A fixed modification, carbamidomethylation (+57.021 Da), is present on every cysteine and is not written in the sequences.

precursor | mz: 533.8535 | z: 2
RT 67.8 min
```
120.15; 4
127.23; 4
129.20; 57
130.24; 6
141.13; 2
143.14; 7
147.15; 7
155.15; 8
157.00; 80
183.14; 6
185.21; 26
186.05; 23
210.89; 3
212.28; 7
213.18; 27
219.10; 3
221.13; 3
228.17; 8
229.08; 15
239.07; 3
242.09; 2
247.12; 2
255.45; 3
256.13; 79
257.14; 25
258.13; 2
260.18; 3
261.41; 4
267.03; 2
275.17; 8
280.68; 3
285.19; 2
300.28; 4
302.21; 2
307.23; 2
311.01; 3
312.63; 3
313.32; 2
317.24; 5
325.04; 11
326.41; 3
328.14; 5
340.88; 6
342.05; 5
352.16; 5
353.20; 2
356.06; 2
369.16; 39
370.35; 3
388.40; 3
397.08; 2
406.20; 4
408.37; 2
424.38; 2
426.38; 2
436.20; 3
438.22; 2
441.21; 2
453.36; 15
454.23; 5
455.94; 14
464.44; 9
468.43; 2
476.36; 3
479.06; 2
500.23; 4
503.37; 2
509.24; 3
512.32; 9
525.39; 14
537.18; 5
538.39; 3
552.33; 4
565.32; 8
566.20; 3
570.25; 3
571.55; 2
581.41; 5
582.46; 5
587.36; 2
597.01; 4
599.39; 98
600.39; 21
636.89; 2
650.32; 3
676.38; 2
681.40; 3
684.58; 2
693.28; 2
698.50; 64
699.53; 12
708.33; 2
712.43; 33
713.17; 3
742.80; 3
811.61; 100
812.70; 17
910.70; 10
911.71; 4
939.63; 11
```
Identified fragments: {"147.15": "y1", "275.17": "y2", "388.40": "y3", "599.39": "y5", "698.50": "y6", "811.61": "y7", "910.70": "y8", "455.94": "y8²⁺", "157.00": "b1", "256.13": "b2", "369.16": "b3", "468.43": "b4", "565.32": "b5", "681.40": "y6-NH3", "129.20": "a1", "228.17": "a2", "566.20": "b5+i", "600.39": "y5+i", "699.53": "y6+i", "812.70": "y7+i", "911.71": "y8+i"}
Suggested sequence: (carb)-LVIVPNLKK [probable]
Mods: carbamylation on the N-terminus
Calculated mass: 1065.6910 Da
Mass error: +1.3 ppm
Explained intensity: 59%
Backbone bonds with an ion: 8 of 8
Stretches of unproven order: none

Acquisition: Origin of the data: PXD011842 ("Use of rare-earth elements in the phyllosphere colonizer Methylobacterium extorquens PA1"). The sample material stems from Methylorubrum extorquens PA1. Enzyme used for proteolysis: trypsin. Spectra were acquired by HCD fragmentation; the instrument was Orbitrap Fusion. Fragment m/z values are accurate only to about 0.5.